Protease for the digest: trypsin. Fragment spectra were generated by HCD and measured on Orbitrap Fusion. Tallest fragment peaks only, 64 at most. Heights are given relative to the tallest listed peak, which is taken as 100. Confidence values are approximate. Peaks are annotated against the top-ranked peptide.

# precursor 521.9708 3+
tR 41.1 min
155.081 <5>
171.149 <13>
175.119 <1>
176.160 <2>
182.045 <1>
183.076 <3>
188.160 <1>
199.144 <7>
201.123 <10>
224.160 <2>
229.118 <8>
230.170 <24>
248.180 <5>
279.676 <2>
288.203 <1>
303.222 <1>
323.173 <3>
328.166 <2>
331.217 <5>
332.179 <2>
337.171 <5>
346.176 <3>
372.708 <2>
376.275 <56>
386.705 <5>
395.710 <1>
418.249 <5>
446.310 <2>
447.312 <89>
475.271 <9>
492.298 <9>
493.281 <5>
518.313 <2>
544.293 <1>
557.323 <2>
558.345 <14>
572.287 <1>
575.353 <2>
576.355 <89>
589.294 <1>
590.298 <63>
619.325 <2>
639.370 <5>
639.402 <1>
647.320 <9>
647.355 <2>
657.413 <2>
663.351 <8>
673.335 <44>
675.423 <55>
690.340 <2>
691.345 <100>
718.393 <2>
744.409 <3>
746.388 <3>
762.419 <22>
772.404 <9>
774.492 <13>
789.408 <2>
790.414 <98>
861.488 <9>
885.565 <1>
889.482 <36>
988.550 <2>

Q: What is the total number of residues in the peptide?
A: A total of 11 residues.

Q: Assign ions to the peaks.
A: int(VV-CO) 171.149 | int(VV) 199.144 | int(TV) 201.123 | y2++ 224.160 | int(VE) 229.118 | tag ion 230.170 | y3-H2O++ 279.676 | a1+ 303.222 | b1+ 331.217 | y1+ 376.275 | b2+ 418.249 | y2+ 447.312 | b3+ 475.271 | y3-H2O+ 558.345 | b4-H2O+ 572.287 | y3+ 576.355 | b4+ 590.298 | y4-H2O+ 657.413 | a5+ 663.351 | b5-H2O+ 673.335 | y4+ 675.423 | b5+ 691.345 | a6+ 762.419 | b6-H2O+ 772.404 | y5+ 774.492 | b6+ 790.414 | a7+ 861.488 | b7+ 889.482 | b8+ 988.550

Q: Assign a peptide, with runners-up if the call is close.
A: [TMT6plex]-TSGDTVVVEAK[TMT6plex]
Confidence: near certain, 99%

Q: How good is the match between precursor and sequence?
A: The deviation from the calculated m/z of 521.9713 is -1.0 ppm.